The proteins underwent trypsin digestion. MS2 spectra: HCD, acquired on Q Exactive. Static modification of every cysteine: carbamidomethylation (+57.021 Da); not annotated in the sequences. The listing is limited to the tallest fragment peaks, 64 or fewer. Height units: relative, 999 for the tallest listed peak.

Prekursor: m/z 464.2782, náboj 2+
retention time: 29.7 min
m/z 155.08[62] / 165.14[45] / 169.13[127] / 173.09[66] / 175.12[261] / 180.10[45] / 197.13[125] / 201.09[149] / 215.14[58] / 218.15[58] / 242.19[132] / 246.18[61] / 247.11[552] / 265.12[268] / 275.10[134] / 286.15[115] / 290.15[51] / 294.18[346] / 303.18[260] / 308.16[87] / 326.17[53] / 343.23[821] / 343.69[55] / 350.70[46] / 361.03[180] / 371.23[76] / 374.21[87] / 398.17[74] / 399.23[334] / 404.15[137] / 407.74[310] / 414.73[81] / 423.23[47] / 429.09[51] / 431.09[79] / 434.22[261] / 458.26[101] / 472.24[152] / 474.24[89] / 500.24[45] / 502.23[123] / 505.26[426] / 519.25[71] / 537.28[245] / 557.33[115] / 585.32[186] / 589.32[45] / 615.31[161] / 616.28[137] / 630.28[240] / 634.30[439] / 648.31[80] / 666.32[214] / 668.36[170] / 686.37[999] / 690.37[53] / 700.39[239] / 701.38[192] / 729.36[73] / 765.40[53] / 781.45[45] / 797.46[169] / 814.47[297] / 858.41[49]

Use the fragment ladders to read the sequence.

The precursor is at m/z 464.2782, its charge is 2+, and its neutral mass is 926.542 Da.

y fragments, read from the C-terminus, starting with one water and one proton (19.018):
y2 246.18: +227.16 = a gap that may be K + V (this step gives no order)
y3 343.23: +97.05 = P
y4 458.26: +115.03 = D
y5 557.33: +99.07 = V
y6 686.37: +129.04 = E
y7 814.47: +128.10 = K
What is left from the last y ion to MH+: 113.08 = L/I

Beginning at a proton (1.007), read the b ions from the N-terminus:
b2 242.19: +241.18 = a gap that may be K + L/I (this step gives no order)
b3 371.23: +129.04 = E
b5 585.32: +214.09 = a gap that may be D + V (this step gives no order)
b7 781.45: +196.13 = a gap that may be P + V (this step gives no order)
End of the b ladder to MH+ - H2O: 128.09 = K

Across the two ladders, b 781.45 to the complement of y 246.18: 99.07 = V

The spectrum matches IKEVDPVK, whose calculated mass is 926.544 Da. The steps do not tell L from I, so the letters chosen there are not shown by the ladders.

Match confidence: 99%
Assigned peaks: 686.37 -> y6 | 343.23 -> y3 | 399.23 -> y7-NH3²⁺ | 407.74 -> y7²⁺ | 814.47 -> y7 | 585.32 -> b5 | 668.36 -> y6-H2O | 472.24 -> KEVD internal | 242.19 -> b2 | 557.33 -> y5 | 458.26 -> y4 | 371.23 -> b3 | 246.18 -> y2 | 343.69 -> y6²⁺ | 781.45 -> b7